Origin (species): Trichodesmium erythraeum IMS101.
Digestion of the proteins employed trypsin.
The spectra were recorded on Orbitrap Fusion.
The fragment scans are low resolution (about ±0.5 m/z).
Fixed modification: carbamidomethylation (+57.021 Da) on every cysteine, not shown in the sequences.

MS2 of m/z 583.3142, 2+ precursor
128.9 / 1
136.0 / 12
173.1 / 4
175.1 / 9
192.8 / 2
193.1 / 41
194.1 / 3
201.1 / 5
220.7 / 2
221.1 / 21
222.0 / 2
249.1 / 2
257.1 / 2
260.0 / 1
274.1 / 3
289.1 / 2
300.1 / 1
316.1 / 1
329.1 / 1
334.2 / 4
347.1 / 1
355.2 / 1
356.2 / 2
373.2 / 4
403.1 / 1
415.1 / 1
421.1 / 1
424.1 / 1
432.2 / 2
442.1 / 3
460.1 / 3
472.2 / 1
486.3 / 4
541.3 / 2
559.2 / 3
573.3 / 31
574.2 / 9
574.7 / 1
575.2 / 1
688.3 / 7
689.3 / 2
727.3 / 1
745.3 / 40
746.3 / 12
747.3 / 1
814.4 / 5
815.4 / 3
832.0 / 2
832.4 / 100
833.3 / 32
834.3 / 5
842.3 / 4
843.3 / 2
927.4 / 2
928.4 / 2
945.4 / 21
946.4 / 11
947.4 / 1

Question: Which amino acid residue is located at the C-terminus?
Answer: Arginine, symbol R.

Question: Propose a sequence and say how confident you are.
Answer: GYLSGDSLVVR
Estimated probability: 99%
Competing matches: none close

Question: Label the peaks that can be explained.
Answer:
175.1: y1
274.1: y2
373.2: y3
486.3: y4
573.3: y5
688.3: y6
745.3: y7
832.4: y8
945.4: y9
221.1: b2
334.2: b3
814.4: y8-H2O
927.4: y9-H2O
460.1: b5-H2O
193.1: a2
136.0: Y immonium
689.3: y6 13C
746.3: y7 13C
833.3: y8 13C
946.4: y9 13C